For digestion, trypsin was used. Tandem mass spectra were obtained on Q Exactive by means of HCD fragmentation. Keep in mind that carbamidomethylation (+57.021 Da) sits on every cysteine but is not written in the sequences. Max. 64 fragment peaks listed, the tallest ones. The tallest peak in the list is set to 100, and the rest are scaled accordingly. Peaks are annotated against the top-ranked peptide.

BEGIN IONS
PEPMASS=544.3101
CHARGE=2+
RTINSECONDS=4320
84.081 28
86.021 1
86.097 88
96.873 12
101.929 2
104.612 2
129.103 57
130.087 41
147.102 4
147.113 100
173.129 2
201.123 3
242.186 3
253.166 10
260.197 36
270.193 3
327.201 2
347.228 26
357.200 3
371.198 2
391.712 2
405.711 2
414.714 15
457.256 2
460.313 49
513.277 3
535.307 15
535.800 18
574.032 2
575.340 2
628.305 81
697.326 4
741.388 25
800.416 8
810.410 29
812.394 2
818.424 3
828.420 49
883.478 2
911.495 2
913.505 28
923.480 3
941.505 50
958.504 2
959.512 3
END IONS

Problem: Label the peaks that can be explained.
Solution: y1 147.113, y2 260.197, y3 347.228, y4 460.313, y5 575.340, y7 818.424, b2 270.193, b4 513.277, b5 628.305, b6 741.388, b6 2+ 371.198, b7 828.420, b7 2+ 414.714, b8 941.505, y1-H2O 129.103, y1-NH3 130.087, y2-H2O 242.186, y7-H2O 800.416, b2-NH3 253.166, b7-H2O 810.410, b7-H2O 2+ 405.711, a8 913.505, prec-H2O 2+ 535.307, prec-NH3 2+ 535.800, IS-CO internal 173.129, IS internal 201.123, K-NH3 immonium 84.081, L/I immonium 86.097

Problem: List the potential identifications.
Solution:
1. LRNEDISLK	99%

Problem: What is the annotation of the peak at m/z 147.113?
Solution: mz=147.113; ion=y1; description=the last residue (K), charge 1+

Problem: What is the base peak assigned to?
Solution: m/z 147.113 = y1; the last residue (K), charge 1+.